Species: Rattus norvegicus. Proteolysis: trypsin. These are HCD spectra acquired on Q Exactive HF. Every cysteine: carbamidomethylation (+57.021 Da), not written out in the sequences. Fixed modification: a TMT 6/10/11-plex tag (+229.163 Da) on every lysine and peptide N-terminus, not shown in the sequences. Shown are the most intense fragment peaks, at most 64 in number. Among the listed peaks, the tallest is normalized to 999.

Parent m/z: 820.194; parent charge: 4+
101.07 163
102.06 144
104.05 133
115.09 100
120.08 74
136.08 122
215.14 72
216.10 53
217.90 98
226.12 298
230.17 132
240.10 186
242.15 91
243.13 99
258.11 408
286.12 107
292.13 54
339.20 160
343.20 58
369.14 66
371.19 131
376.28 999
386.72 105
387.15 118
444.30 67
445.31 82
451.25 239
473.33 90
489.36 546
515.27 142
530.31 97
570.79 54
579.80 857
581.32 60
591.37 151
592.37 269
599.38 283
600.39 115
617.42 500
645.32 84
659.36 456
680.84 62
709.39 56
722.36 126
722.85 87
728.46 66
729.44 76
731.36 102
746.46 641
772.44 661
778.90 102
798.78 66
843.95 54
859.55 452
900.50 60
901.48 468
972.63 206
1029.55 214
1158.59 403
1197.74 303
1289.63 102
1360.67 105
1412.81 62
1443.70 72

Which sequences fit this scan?
TQAEIEQEMATLQYTNPQLLEQLK
Estimated confidence: 99%

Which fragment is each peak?
- y1, 376.28
- y2, 489.36
- y3, 617.42
- y4, 746.46
- y5, 859.55
- y6, 972.63
- y8, 1197.74
- y8++, 599.38
- b3, 530.31
- b4, 659.36
- b5, 772.44
- b6, 901.48
- b7, 1029.55
- b8, 1158.59
- b9, 1289.63
- b10, 1360.67
- y3-NH3, 600.39
- y4-NH3, 729.44
- y13-NH3++, 900.50
- b11-H2O, 1443.70
- internal TL, 215.14
- internal TN, 216.10
- internal PQ, 226.12
- internal EQ-H2O, 240.10
- internal LQ, 242.15
- internal EI, 243.13
- internal EQ, 258.11
- internal QY, 292.13
- internal PQL, 339.20
- internal TLQ, 343.20
- internal EQE-H2O, 369.14
- internal IEQ, 371.19
- internal EQE, 387.15
- internal PQLLEQ, 709.39
- immonium Q, 101.07
- immonium E, 102.06
- immonium M, 104.05
- immonium Y, 136.08
- intact tag, 230.17

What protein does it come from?
WD repeat domain 33 (Wdr33, A0ABK0M1Z4), residues 537 to 560.

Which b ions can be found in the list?
b3, b4, b5, b6, b7, b8, b9 and b10.

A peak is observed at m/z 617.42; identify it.
m/z 617.42: y3, the last 3 residues (QLK), charge 1+.